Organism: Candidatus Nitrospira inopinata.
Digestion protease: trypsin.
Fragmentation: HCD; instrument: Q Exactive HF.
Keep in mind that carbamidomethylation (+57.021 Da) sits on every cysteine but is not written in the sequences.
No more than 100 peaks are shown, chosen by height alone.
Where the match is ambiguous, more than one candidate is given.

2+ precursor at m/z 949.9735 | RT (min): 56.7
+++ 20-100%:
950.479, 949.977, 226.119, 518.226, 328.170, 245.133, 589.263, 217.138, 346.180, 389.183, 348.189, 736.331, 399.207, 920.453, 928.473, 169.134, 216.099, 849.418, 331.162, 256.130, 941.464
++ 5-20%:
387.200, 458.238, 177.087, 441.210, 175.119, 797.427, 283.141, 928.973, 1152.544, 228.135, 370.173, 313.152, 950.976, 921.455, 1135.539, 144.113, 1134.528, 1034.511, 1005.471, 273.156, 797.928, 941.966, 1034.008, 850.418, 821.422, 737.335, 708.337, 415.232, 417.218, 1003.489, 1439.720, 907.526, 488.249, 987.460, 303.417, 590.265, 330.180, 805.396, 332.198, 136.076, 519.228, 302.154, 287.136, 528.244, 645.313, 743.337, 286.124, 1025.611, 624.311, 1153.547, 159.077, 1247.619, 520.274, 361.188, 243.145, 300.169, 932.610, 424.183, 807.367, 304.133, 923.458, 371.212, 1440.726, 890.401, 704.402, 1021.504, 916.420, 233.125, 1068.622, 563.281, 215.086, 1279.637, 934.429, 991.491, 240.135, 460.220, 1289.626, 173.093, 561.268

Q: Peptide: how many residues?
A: Its length is 17 residues.

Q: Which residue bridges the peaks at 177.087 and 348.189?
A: That is a gap of 171.102, so it matches lysine (K) with carbamylation (residue mass 171.101).

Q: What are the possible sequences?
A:
#1 LMTAPQYEAFLASQK(+43.01)TG: 90%

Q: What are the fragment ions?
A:
- 136.076: imm(Y)
- 159.077: y2-H2O
- 177.087: y2
- 217.138: a2
- 245.133: b2
- 286.124: internal-MTA-H2O
- 287.136: internal-ASQ
- 304.133: internal-MTA
- 328.170: b3-H2O
- 330.180: y3-H2O
- 331.162: y3-NH3
- 332.198: internal-AFL
- 346.180: b3
- 348.189: y3
- 387.200: internal-SQK(+43.01)
- 389.183: internal-PQY
- 399.207: b4-H2O
- 417.218: b4
- 458.238: y4-H2O
- 460.220: internal-APQY
- 488.249: internal-SQK(+43.01)T
- 518.226: internal-PQYE
- 519.228: internal-PQYE iso1
- 563.281: y5
- 589.263: internal-PQYEA
- 590.265: internal-PQYEA iso1
- 736.331: internal-PQYEAF
- 737.335: internal-PQYEAF iso1
- 805.396: b7
- 916.420: b8-H2O
- 934.429: b8
- 941.464: precursor-NH3²⁺
- 941.966: precursor-NH3²⁺ iso1
- 949.977: precursor²⁺
- 950.479: precursor²⁺ iso1
- 950.976: precursor²⁺ iso2
- 987.460: b9-H2O
- 1005.471: b9
- 1134.528: b10-H2O
- 1135.539: b10-H2O iso1
- 1152.544: b10
- 1153.547: b10 iso1
- 1247.619: b11-H2O

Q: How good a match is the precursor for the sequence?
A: The deviation from the calculated m/z of 949.9695 is +4.2 ppm.

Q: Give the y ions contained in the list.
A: y2, y3 and y5.